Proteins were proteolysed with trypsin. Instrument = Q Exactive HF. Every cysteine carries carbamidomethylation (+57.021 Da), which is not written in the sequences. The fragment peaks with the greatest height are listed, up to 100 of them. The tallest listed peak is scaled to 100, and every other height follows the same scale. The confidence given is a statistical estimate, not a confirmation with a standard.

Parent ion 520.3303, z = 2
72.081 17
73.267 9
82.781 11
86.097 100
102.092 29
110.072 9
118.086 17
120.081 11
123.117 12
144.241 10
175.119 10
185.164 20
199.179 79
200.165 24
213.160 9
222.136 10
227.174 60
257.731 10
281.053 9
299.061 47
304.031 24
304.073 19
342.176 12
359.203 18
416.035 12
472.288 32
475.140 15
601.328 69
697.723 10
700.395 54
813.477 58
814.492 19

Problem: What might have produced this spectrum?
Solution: LLLVEIPSR
Probability: 0.99
Competing matches: none

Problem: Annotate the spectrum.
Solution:
72.081 immonium V
86.097 immonium L/I
175.119 y1
185.164 internal LV-CO
199.179 a2
213.160 internal LV
227.174 b2
342.176 y3-NH3
359.203 y3
472.288 y4
601.328 y5
700.395 y6
813.477 y7

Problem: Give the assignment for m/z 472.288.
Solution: Ion y4 is the peak at m/z 472.288: the last 4 residues (IPSR), charge 1+.

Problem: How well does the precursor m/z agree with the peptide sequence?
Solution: We calculate m/z 520.3291, so the error is +2.2 ppm.

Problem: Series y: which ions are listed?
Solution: y1, y3, y4, y5, y6 and y7.